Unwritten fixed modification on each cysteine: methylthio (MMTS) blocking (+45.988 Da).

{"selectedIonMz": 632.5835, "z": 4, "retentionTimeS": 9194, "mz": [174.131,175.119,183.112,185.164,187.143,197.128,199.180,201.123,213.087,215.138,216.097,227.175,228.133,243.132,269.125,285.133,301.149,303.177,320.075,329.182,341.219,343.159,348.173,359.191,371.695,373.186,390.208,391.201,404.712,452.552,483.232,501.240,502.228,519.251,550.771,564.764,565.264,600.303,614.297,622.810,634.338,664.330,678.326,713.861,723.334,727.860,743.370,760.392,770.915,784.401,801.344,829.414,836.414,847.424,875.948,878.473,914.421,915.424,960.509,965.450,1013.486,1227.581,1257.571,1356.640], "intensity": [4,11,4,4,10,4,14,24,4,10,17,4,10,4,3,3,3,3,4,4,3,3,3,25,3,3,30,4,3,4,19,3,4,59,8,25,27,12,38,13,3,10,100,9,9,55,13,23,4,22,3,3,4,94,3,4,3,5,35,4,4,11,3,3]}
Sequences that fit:
1. HREYHLEYVQVLISQLESQR, 0.99
Elemental formula: C112H175N33O34 | Theoretical neutral mass: 2526.2979 Da | Precursor error: +2.8 ppm | Share of listed intensity explained: 81% | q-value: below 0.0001 | Protein: RING finger protein ETP1 (ETP1, P38748) | Species: Saccharomyces cerevisiae | Measured neutral mass: 2526.305 Da
Peak annotations:
175.119,y1
183.112,IS-18 internal
199.180,LI-28 internal
201.123,IS internal
215.138,LE-28 internal
216.097,SQ internal
227.175,LI internal
228.133,VQ internal
243.132,LE internal
303.177,y2
329.182,ISQ internal
341.219,QVL internal
371.695,y6-18^2+
373.186,y3-17
390.208,y3
452.552,b10^3+
483.232,b7^2+
501.240,y4-18
502.228,y4-17
519.251,y4
564.764,b8^2+
565.264,b8^2+ isotope
614.297,b9^2+
678.326,b10^2+
723.334,b5
727.860,b11^2+
743.370,y6-17
760.392,y6
784.401,b12^2+
829.414,y7-18
836.414,b6
847.424,y7
875.948,b14-17^2+
960.509,y8
965.450,b7
1227.581,b9

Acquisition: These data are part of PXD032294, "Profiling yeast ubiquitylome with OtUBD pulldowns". Source species: Saccharomyces cerevisiae. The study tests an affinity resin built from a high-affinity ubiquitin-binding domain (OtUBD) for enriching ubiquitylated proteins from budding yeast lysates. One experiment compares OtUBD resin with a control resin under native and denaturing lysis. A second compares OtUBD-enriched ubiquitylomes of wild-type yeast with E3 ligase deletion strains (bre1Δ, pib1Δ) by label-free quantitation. The sample: material: whole cell lysate, affinity pulldown eluate; medium: YPD; time: mid-exponential phase. The digestion used trypsin. Mass spectrometer used: Q Exactive.